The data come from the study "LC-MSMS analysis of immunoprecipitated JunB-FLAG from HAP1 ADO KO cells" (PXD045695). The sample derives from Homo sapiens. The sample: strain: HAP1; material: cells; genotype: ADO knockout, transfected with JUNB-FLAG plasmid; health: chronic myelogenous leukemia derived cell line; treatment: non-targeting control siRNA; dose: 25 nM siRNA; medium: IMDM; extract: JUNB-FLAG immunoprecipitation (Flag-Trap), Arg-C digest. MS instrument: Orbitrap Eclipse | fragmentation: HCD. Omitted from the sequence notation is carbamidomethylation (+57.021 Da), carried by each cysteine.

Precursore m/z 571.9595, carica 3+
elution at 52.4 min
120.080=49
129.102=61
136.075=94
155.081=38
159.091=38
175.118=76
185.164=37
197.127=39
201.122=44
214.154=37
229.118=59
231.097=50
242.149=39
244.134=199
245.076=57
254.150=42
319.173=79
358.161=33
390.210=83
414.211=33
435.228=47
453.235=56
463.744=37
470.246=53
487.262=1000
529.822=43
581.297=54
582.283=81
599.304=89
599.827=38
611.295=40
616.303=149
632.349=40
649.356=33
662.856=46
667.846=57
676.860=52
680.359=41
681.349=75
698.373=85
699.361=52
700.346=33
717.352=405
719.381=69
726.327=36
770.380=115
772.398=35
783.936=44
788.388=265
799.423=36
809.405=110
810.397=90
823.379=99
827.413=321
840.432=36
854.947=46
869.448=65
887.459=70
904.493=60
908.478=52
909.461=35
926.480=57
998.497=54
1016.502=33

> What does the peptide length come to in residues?
16 amino acid residues.

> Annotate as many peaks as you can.
y5 487.262, y7 717.352, b7 827.413, y8 788.388, y5 2+ 244.134, y6 616.303, y8-H2O 770.380, b7-H2O 809.405, b5 599.304, b6 698.373, y4 390.210, b5-NH3 582.283, y3 319.173, y1 175.118, b6-NH3 681.349, y9 887.459, y9-H2O 869.448, internal LD 229.118, internal DE 245.076, b8 926.480, b4-NH3 453.235, b5-H2O 581.297, y10-H2O 998.497, b8-H2O 908.478, internal TE 231.097, y9-H2O 2+ 435.228, internal LD-CO 201.122, b6-H2O 680.359, b2 242.149, a2 214.154, a7 799.423, b8-NH3 909.461, internal LDE 358.161, y10 1016.502

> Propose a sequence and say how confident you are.
QLLDEVEVATEPAGSR [0.99]

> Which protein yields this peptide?
Immunoglobulin-binding protein 1 (IGBP1, P78318), residues 21 to 36.

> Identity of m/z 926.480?
The ion b8 gives the peak at m/z 926.480; it corresponds to the first 8 residues (QLLDEVEV), charge 1+.

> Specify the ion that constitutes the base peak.
m/z 487.262 corresponds to y5, i.e. the last 5 residues (PAGSR), charge 1+.

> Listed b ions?
b2, b5, b6, b7 and b8.